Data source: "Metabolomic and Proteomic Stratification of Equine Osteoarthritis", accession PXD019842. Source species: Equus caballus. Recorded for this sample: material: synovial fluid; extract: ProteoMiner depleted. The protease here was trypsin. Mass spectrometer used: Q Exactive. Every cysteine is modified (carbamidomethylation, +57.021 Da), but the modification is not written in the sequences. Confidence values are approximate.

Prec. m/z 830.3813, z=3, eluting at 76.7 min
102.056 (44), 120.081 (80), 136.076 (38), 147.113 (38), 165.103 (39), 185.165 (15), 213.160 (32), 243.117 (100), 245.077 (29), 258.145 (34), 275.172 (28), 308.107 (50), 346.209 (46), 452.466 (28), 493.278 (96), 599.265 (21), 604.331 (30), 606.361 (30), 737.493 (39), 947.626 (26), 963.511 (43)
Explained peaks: y1 +K (147.113) | y2 +Q (275.172) | y3 +A (346.209) | y4 +F (493.278) | y5 +I (606.361) | y8 +DEL (963.511) | b2 +FC (308.107) | y2-NH3 (258.145) | int DE (245.077) | imm(E) (102.056) | imm(F) (120.081)
Assignment: FCLEGMEESGSEGLDELIFAQK
ID confidence: fairly confident
Formula: C107H165N25O39S2
Calculated mass: 2488.1138 Da
Error: +3.3 ppm
Matched intensity: 59%
Bonds covered: 7 of 21
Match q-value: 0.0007
Precursor neutral mass: 2488.122 Da
Order not fixed by the main ion series: F1-C2, L3-L14, D15-L17